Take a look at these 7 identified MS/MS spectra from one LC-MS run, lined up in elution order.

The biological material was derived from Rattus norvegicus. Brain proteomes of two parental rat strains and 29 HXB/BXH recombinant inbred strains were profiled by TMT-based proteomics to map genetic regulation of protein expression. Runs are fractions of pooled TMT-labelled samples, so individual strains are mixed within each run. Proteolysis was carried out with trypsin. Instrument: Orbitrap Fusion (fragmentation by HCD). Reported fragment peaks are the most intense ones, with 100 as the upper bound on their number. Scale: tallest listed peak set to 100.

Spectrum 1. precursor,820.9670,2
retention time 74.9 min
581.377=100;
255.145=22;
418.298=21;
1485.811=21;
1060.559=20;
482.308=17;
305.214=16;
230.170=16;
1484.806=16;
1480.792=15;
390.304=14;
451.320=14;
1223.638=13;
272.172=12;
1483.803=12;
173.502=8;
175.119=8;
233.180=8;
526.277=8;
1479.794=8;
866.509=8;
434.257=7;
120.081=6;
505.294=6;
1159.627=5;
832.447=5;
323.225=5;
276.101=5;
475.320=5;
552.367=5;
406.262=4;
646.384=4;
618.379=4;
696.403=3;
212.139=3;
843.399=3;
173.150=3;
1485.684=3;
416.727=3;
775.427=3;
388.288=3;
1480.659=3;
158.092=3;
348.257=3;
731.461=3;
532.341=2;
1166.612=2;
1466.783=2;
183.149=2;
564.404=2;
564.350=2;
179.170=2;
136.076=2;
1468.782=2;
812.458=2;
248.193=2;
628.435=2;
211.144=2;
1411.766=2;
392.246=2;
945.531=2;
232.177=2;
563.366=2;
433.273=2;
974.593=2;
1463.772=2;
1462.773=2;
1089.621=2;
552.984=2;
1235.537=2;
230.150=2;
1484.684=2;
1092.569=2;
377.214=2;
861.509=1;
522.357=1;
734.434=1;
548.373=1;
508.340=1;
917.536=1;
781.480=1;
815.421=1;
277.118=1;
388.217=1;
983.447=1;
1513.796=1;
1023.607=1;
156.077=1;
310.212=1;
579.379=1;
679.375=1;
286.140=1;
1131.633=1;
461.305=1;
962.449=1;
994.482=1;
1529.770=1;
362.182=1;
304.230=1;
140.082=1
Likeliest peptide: (tmtpro)-IGGNEGIDVPIPR (very high)
Monoisotopic mass: 1639.9218 Da
Protein's organism: Rattus norvegicus
Precursor neutral mass: 1639.919 Da
Assignments: 175.12: y_1 | 272.17: y_2 | 482.31: y_4 | 581.38: y_5 | 696.40: y_6 | 866.51: y_8 | 1166.61: y_11 | 1223.64: y_12 | 418.30: b_1 | 475.32: b_2 | 532.34: b_3 | 646.38: b_4 | 775.43: b_5 | 832.45: b_6 | 945.53: b_7 | 1060.56: b_8 | 1159.63: b_9 | 158.09: y_1-NH3 | 255.15: y_2-NH3 | 564.35: y_5-NH3 | 679.38: y_6-NH3 | 1092.57: y_10-NH3 | 815.42: b_6-NH3 | 390.30: a_1 | 917.54: a_7 | 1131.63: a_9 | 812.46: p-NH3++ | 183.15: internal-PI-CO | 211.14: internal-PI | 286.14: internal-GID | 310.21: internal-VPI | 305.21: cleaved tag

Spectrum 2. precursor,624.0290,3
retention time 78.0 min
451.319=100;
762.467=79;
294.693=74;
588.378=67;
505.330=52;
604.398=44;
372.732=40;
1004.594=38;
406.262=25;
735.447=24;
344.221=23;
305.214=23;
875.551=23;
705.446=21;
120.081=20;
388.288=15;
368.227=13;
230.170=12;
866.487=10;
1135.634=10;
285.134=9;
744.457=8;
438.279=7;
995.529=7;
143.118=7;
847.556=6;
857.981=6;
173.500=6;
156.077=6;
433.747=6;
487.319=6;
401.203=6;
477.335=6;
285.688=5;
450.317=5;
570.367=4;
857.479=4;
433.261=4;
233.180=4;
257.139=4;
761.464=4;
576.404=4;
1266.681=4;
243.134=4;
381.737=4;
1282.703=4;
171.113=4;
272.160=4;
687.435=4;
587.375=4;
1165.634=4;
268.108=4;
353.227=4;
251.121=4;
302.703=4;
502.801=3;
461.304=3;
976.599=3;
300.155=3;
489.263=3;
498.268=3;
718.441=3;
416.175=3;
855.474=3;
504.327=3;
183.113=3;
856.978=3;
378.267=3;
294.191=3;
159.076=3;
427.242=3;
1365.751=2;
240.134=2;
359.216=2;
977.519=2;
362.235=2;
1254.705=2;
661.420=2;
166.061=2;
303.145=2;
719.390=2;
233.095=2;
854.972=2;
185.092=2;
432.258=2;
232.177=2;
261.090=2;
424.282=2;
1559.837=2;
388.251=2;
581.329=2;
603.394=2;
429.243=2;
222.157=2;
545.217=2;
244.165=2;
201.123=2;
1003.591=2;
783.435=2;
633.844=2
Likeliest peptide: (tmtpro)-TVVTGIEMFHK(tmtpro) (very high)
Monoisotopic mass: 1869.0679 Da
Protein's organism: Rattus norvegicus
Precursor neutral mass: 1869.065 Da
Assignments: 451.32: y_1 | 588.38: y_2 | 294.69: y_2++ | 735.45: y_3 | 368.23: y_3++ | 866.49: y_4 | 433.75: y_4++ | 995.53: y_5 | 498.27: y_5++ | 1165.63: y_7 | 1266.68: y_8 | 633.84: y_8++ | 1365.75: y_9 | 406.26: b_1 | 505.33: b_2 | 604.40: b_3 | 705.45: b_4 | 762.47: b_5 | 875.55: b_6 | 1004.59: b_7 | 1135.63: b_8 | 1282.70: b_9 | 570.37: y_2-H2O | 977.52: y_5-H2O | 489.26: y_5-H2O++ | 487.32: b_2-H2O | 687.44: b_4-H2O | 744.46: b_5-H2O | 378.27: a_1 | 477.34: a_2 | 576.40: a_3 | 847.56: a_6 | 976.60: a_7 | 1254.71: a_9 | 143.12: internal-GI-CO | 159.08: internal-TG | 171.11: internal-GI | 183.11: internal-VT-H2O | 201.12: internal-VT | 233.10: internal-EM-CO | 243.13: internal-IE | 257.14: internal-FH-CO | 261.09: internal-EM | 272.16: internal-TGI | 285.13: internal-FH | 300.16: internal-GIE | 401.20: internal-TGIE | 416.18: internal-MFH | 545.22: internal-EMFH | 120.08: imm. F | 305.21: cleaved tag

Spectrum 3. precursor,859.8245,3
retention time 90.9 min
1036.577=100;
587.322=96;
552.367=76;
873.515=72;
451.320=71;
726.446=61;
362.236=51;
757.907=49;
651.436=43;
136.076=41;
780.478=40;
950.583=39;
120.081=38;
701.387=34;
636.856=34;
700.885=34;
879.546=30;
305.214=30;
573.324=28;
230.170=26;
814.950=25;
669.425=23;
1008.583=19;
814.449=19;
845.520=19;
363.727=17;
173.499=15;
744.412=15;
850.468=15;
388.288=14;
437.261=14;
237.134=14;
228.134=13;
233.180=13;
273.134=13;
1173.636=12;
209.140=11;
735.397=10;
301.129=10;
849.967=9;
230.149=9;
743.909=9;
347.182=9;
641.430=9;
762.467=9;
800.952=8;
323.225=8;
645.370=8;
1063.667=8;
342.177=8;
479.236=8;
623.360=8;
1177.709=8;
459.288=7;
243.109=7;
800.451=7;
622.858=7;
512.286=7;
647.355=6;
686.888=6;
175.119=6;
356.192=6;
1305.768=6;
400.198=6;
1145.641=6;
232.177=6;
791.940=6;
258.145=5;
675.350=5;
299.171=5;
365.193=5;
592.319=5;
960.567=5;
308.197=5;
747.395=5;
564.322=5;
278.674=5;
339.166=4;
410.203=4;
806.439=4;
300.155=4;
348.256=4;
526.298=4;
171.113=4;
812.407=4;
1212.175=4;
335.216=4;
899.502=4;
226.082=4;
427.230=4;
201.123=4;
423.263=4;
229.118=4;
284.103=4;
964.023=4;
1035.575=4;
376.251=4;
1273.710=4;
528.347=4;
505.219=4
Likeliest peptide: (tmtpro)-GPPLGFYHVQNIAVEVTK(tmtpro) (very high)
Monoisotopic mass: 2576.4612 Da
Protein's organism: Rattus norvegicus
Precursor neutral mass: 2576.452 Da
Assignments: 451.32: y_1 | 552.37: y_2 | 651.44: y_3 | 780.48: y_4 | 879.55: y_5 | 950.58: y_6 | 1063.67: y_7 | 1177.71: y_8 | 1305.77: y_9 | 362.24: b_1 | 459.29: b_2 | 669.43: b_4 | 726.45: b_5 | 873.52: b_6 | 1036.58: b_7 | 1173.64: b_8 | 587.32: b_8++ | 636.86: b_9++ | 700.89: b_10++ | 757.91: b_11++ | 814.45: b_12++ | 849.97: b_13++ | 899.50: b_14++ | 964.02: b_15++ | 762.47: y_4-H2O | 528.35: a_3 | 641.43: a_4 | 845.52: a_6 | 1008.58: a_7 | 1145.64: a_8 | 171.11: internal-LG | 201.12: internal-VT | 209.14: internal-HV-CO | 228.13: internal-VQ | 229.12: internal-VE | 237.13: internal-HV | 243.11: internal-QN | 273.13: internal-YH-CO | 299.17: internal-NIA | 300.16: internal-AVE | 301.13: internal-YH | 308.20: internal-PPL | 342.18: internal-VQN | 356.19: internal-QNI | 365.19: internal-HVQ | 400.20: internal-YHV | 427.23: internal-QNIA | 479.24: internal-HVQN | 505.22: internal-GFYH | 512.29: internal-PPLGF | 675.35: internal-PPLGFY | 120.08: imm. F | 136.08: imm. Y | 305.21: cleaved tag | 701.39: b_10++ isotope | 814.95: b_12++ isotope | 850.47: b_13++ isotope

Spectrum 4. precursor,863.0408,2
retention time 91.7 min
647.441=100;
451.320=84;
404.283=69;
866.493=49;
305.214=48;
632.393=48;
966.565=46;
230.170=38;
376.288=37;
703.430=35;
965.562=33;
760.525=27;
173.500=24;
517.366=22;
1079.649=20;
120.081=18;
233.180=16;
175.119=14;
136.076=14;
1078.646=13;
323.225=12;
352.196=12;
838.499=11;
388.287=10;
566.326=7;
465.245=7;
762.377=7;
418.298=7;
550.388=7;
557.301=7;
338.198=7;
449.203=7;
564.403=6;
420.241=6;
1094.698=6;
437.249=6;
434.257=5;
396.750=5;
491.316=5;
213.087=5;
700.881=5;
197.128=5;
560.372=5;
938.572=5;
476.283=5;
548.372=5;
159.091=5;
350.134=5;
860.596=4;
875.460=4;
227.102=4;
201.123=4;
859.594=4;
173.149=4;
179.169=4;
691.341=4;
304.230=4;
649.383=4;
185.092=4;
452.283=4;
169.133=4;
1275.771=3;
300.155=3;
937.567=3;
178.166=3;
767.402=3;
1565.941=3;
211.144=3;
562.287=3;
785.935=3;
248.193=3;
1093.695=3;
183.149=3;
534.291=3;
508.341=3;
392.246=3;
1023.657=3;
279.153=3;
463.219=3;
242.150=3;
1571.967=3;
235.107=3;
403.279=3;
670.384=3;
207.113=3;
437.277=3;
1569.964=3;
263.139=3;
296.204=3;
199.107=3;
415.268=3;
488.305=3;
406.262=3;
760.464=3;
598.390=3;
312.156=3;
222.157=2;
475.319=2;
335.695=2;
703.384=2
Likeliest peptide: (tmtpro)-VIDAYVLPVK(tmtpro) (very high)
Monoisotopic mass: 1724.0733 Da
Protein's organism: Rattus norvegicus
Precursor neutral mass: 1724.067 Da
Assignments: 451.32: y_1 | 550.39: y_2 | 647.44: y_3 | 760.53: y_4 | 859.59: y_5 | 1093.70: y_7 | 404.28: b_1 | 517.37: b_2 | 632.39: b_3 | 703.43: b_4 | 866.49: b_5 | 965.56: b_6 | 1078.65: b_7 | 376.29: a_1 | 838.50: a_5 | 937.57: a_6 | 169.13: internal-PV-CO | 183.15: internal-LP-CO | 197.13: internal-PV | 207.11: internal-AY-CO | 211.14: internal-LP | 235.11: internal-AY | 263.14: internal-YV | 300.16: internal-IDA | 350.13: internal-DAY | 449.20: internal-DAYV | 463.22: internal-IDAY | 136.08: imm. Y | 305.21: cleaved tag

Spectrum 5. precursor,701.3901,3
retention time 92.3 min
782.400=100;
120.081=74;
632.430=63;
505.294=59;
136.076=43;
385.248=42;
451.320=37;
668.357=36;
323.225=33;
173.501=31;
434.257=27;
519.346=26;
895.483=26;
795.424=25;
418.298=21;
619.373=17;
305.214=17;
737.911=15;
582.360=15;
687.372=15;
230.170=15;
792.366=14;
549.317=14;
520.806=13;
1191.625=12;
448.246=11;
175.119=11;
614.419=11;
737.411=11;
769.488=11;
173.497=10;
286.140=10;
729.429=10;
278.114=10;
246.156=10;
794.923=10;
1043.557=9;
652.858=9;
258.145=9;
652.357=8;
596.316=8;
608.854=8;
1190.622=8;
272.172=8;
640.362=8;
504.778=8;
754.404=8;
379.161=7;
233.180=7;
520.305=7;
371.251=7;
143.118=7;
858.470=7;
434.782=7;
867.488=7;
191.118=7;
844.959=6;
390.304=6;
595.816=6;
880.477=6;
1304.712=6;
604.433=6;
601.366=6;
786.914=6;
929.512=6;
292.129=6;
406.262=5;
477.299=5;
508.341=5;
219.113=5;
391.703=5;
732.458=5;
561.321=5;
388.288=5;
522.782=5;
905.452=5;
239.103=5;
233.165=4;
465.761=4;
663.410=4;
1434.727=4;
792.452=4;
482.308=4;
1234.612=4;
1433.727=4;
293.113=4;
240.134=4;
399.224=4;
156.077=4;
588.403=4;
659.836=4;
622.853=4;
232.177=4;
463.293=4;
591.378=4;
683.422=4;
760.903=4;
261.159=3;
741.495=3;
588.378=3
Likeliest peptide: (tmtpro)-LTLHVGDGFEFMK(tmtpro) (very high)
Monoisotopic mass: 2101.1527 Da
Precursor neutral mass: 2101.148 Da
Assignments: 451.32: y_1 | 582.36: y_2 | 729.43: y_3 | 858.47: y_4 | 1234.61: y_8 | 418.30: b_1 | 519.35: b_2 | 632.43: b_3 | 769.49: b_4 | 385.25: b_4++ | 434.78: b_5++ | 463.29: b_6++ | 520.81: b_7++ | 549.32: b_8++ | 622.85: b_9++ | 687.37: b_10++ | 760.90: b_11++ | 522.78: y_6-H2O++ | 614.42: b_3-H2O | 390.30: a_1 | 604.43: a_3 | 741.50: a_4 | 120.08: imm. F | 305.21: cleaved tag

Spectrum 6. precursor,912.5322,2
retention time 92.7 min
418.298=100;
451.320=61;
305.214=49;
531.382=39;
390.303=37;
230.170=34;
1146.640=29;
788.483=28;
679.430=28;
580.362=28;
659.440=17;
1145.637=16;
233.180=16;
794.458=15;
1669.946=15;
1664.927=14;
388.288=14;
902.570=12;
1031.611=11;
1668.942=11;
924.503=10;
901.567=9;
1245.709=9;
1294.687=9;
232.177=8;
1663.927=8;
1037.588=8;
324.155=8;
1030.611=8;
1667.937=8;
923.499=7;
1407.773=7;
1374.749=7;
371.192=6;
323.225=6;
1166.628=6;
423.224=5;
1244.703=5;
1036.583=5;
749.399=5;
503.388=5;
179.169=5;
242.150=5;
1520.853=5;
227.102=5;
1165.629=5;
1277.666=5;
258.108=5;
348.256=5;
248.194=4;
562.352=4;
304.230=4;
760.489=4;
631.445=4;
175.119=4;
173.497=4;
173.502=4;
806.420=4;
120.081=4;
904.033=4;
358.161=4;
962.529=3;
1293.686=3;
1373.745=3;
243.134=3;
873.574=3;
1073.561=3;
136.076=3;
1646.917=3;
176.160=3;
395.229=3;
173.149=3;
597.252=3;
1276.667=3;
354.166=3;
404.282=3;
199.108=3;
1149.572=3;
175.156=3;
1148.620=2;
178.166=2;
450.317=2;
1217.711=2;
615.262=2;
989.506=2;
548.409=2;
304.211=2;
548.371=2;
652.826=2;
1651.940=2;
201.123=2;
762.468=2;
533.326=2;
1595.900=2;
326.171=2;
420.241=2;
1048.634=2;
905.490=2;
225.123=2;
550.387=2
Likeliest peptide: (tmtpro)-LIQELEDVEK(tmtpro) (very high)
Monoisotopic mass: 1823.0537 Da
Protein's organism: Rattus norvegicus
Precursor neutral mass: 1823.050 Da
Assignments: 451.32: y_1 | 580.36: y_2 | 679.43: y_3 | 794.46: y_4 | 923.50: y_5 | 1036.58: y_6 | 1165.63: y_7 | 1293.69: y_8 | 418.30: b_1 | 531.38: b_2 | 659.44: b_3 | 788.48: b_4 | 901.57: b_5 | 1030.61: b_6 | 1145.64: b_7 | 1244.70: b_8 | 1373.75: b_9 | 562.35: y_2-H2O | 905.49: y_5-H2O | 1276.67: y_8-NH3 | 390.30: a_1 | 503.39: a_2 | 631.45: a_3 | 760.49: a_4 | 873.57: a_5 | 225.12: internal-EL-H2O | 242.15: internal-IQ | 243.13: internal-EL | 258.11: internal-QE | 358.16: internal-LED | 371.19: internal-IQE | 305.21: cleaved tag | 1166.63: y_7 isotope

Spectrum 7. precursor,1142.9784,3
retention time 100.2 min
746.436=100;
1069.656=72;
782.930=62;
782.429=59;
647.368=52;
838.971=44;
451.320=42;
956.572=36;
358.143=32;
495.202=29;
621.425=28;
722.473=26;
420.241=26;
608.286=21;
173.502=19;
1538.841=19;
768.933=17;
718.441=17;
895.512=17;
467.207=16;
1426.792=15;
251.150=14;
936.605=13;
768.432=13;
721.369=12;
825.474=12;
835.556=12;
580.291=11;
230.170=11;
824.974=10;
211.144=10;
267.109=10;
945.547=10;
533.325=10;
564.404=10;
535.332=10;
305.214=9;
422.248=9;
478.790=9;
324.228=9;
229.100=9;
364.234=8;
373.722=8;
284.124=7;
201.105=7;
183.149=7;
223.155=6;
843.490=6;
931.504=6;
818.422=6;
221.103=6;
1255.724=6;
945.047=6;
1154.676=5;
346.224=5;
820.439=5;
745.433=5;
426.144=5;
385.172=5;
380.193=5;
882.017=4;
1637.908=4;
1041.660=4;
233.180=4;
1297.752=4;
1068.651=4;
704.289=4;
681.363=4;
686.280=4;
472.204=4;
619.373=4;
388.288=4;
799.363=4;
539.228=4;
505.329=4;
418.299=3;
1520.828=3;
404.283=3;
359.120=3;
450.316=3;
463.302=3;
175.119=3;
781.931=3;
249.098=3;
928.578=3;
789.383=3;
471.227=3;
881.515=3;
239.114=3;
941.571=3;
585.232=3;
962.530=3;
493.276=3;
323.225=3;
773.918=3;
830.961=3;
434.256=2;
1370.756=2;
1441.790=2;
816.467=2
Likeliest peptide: (tmtpro)-DINVPLLPMEHLIVPADTSMTLTGLK(tmtpro) (very high)
Monoisotopic mass: 3425.9163 Da
Protein's organism: Rattus norvegicus
Precursor neutral mass: 3425.913 Da
Assignments: 451.32: y_1 | 564.40: y_2 | 621.43: y_3 | 722.47: y_4 | 835.56: y_5 | 936.61: y_6 | 1154.68: y_8 | 1255.72: y_9 | 1370.76: y_10 | 1441.79: y_11 | 1538.84: y_12 | 1637.91: y_13 | 420.24: b_1 | 533.33: b_2 | 647.37: b_3 | 746.44: b_4 | 843.49: b_5 | 956.57: b_6 | 1069.66: b_7 | 1297.75: b_9 | 1426.79: b_10 | 782.43: b_11++ | 838.97: b_12++ | 895.51: b_13++ | 945.05: b_14++ | 1520.83: y_12-H2O | 825.47: b_5-H2O | 773.92: b_11-NH3++ | 505.33: a_2 | 619.37: a_3 | 718.44: a_4 | 928.58: a_6 | 1041.66: a_7 | 183.15: internal-PL-CO | 201.11: internal-PM-CO | 211.14: internal-PL | 223.16: internal-HL-CO | 229.10: internal-PM | 239.11: internal-EH-CO | 249.10: internal-EH-H2O | 251.15: internal-HL | 267.11: internal-EH | 284.12: internal-PAD | 324.23: internal-PLL | 358.14: internal-PME | 364.23: internal-HLI | 380.19: internal-EHL | 385.17: internal-PADT | 463.30: internal-HLIV | 471.23: internal-LPME | 472.20: internal-PADTS | 493.28: internal-EHLI | 495.20: internal-PMEH | 608.29: internal-PMEHL | 681.36: internal-PLLPME | 721.37: internal-PMEHLI | 305.21: cleaved tag | 782.93: b_11++ isotope | 945.55: b_14++ isotope